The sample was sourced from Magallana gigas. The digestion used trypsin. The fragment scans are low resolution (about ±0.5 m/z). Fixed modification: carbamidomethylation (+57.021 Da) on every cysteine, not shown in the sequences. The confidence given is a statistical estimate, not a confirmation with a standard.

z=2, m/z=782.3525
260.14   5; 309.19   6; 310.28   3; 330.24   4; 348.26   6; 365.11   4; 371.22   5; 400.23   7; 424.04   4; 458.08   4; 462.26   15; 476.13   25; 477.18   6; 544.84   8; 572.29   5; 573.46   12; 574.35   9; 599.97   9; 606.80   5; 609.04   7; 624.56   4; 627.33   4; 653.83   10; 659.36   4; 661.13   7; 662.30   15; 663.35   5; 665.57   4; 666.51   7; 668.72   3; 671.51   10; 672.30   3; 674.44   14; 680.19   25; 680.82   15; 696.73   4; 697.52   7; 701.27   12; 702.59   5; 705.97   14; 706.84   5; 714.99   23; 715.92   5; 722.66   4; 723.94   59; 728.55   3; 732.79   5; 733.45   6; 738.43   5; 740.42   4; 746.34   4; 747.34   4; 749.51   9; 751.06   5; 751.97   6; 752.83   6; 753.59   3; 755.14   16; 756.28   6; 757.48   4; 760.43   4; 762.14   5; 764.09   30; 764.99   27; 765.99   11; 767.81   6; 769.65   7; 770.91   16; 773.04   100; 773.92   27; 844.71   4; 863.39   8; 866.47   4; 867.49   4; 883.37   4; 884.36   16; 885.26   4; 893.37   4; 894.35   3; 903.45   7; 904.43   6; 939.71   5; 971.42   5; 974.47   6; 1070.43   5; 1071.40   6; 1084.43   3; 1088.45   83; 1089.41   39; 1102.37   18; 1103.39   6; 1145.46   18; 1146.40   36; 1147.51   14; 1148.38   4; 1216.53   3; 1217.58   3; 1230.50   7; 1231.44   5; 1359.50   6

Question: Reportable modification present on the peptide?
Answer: No, none to report.

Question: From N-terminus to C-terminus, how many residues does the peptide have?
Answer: A total of 14 residues.

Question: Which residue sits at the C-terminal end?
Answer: That is valine (V).

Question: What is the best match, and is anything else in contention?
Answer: TDMQPQSDAQKESV, 99%

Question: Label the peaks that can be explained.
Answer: 458.08 = b4-H2O; 462.26 = y4; 476.13 = b4; 477.18 = b4 13C; 544.84 = y10(2+); 572.29 = y5-H2O; 599.97 = y11-H2O(2+); 674.44 = y12(2+); 701.27 = b6; 723.94 = b13(2+); 773.04 = parent-H2O(2+); 863.39 = y8; 903.45 = b8; 1070.43 = y10-H2O; 1084.43 = b10-H2O; 1088.45 = y10; 1089.41 = y10 13C; 1102.37 = b10; 1103.39 = b10 13C; 1216.53 = y11; 1230.50 = b11; 1231.44 = b11 13C; 1359.50 = b12